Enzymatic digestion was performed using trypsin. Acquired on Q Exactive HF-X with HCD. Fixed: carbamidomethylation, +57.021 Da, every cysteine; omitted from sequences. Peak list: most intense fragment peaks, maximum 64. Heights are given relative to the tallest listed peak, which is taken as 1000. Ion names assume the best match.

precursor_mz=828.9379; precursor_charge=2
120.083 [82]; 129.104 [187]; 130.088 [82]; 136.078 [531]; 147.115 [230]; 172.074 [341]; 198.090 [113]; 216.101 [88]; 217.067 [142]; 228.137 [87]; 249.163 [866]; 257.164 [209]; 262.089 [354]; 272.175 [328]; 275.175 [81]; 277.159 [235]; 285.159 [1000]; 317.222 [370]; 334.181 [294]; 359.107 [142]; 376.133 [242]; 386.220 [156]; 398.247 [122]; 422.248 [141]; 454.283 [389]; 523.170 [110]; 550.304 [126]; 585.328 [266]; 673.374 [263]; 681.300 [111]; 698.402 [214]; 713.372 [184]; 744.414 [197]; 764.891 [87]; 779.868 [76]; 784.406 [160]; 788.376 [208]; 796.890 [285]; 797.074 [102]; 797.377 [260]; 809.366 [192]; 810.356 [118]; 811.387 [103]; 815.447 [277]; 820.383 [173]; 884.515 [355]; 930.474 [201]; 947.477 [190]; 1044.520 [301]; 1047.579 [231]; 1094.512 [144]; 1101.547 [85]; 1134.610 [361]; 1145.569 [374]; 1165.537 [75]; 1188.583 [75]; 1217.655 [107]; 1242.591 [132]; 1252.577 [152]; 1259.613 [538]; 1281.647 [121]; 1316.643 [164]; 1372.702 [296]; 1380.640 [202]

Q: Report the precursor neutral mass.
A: 1655.861 Da, the result of (m/z minus 1.00728) times 2.

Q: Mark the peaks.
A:
285.159	b3
1259.613	y12
1145.569	y11
172.074	b2
272.175	y2
1044.520	y10
1372.702	y13
815.447	y8
673.374	y6
257.164	a3
930.474	y9
744.414	y7
386.220	y3
1242.591	y12-NH3
398.247	b4

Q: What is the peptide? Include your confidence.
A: NGLLNTNDAASSLNPR (probable, 90%)
Apparently also in the isolation window: M[+15.9949]NNM[+15.9949]SYSVLMHGLK (2+, m/z 828.89): y1 147.115, b2 262.089, y3 317.222, b3 376.133, y4 454.283, b4 523.170, y5 585.328, y8 884.515, y9 1047.579, y10 1134.610, y11 1281.647